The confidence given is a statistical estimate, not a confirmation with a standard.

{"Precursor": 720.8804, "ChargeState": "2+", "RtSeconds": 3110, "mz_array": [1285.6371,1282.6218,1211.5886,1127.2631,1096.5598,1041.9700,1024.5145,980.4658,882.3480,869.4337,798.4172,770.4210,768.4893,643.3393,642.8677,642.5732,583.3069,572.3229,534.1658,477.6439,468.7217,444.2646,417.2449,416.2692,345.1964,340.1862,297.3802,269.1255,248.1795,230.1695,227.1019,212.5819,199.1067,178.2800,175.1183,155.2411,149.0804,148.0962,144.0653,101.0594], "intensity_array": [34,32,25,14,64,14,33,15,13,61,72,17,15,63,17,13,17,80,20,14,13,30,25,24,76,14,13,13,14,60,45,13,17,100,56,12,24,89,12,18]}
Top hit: [+229.1629]-DVQPEPELER (0.99)
Formula: C59[13C]4H102N15[15N]O22
Bond coverage: 6 of 9
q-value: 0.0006
Peptide ends: one end was not made by the enzyme
Fragment matches:
- 175.12: y1
- 417.24: y3
- 643.34: y5
- 869.43: y7
- 1096.56: y9
- 345.20: b1
- 444.26: b2
- 572.32: b3
- 798.42: b5
- 1024.51: b7
- 980.47: y8-NH3
- 416.27: a2
- 770.42: a5
- 199.11: internal-PE-CO
- 227.10: internal-PE
- 340.19: internal-PEL
- 230.17: tag ion

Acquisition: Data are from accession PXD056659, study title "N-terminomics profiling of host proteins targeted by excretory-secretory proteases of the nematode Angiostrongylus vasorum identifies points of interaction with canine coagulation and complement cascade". The study covers Canis lupus familiaris and Angiostrongylus vasorum. Experimental condition: material: serum; health: healthy; tmt channels: Angiostrongylus vasorum ESP-treated and PBS control, 5 dogs each; extract: post-polymer N-terminal peptides (TAILS). Digest: trypsin. Instrument: Orbitrap Fusion Lumos; fragmentation: HCD.